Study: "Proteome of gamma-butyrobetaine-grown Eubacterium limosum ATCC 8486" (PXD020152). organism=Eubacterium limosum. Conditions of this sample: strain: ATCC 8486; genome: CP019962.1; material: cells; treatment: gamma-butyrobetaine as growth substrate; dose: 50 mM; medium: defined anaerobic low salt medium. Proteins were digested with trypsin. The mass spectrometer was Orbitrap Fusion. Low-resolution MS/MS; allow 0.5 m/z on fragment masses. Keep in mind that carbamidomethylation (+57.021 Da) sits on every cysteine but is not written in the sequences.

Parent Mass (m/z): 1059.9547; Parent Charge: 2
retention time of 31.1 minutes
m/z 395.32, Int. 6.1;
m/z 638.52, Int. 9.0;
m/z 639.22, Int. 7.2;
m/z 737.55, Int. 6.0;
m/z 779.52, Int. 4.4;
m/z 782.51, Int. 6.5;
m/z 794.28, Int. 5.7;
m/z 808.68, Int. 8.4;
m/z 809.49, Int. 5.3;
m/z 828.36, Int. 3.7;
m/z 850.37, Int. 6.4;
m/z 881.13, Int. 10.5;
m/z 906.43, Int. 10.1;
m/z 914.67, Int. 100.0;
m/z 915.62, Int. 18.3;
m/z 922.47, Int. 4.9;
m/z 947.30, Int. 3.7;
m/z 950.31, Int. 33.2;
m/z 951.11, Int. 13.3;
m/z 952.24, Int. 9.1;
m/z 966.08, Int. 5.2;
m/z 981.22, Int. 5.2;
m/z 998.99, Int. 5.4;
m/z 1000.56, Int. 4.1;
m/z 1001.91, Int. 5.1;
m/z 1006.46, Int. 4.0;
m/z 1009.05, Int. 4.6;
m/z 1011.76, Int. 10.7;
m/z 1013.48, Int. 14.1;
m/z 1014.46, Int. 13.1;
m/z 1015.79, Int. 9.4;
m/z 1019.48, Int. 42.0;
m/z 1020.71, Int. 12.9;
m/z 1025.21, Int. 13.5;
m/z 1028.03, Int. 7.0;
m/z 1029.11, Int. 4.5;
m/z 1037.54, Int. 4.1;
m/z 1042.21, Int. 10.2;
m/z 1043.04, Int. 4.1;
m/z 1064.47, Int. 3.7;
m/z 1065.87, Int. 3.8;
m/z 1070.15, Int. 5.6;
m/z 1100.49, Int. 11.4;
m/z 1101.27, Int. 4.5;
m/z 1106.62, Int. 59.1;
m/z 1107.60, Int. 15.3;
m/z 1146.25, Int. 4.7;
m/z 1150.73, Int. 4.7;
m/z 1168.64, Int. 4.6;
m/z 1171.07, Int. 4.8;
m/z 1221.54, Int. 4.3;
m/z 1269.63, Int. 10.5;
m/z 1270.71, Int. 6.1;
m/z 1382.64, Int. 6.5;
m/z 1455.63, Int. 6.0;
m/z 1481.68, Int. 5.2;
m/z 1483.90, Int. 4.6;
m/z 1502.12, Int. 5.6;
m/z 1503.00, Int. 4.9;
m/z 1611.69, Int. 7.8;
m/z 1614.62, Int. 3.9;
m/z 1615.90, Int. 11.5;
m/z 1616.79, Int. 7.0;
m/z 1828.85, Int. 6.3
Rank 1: GYAPDCWYSPNAVENYGR 0.99
Theoretical neutral mass: 2117.8901 Da
Mass error: +2.2 ppm
Matched intensity: 56%
Bonds covered: 11 of 17
Species: Eubacterium limosum
Fragment annotation:
- y3, 395.32
- y5, 638.52
- y6, 737.55
- y7 or y13²⁺, 808.68
- b7, 850.37
- y15²⁺, 914.67
- y8, 922.47
- y16²⁺, 950.31
- b8, 1013.48
- y9, 1019.48
- b9, 1100.49
- y10, 1106.62
- y10 isotope, 1107.60
- y11, 1269.63
- y11 isotope, 1270.71
- b12, 1382.64
- y12, 1455.63
- b13, 1481.68
- y13, 1615.90
- y13 isotope, 1616.79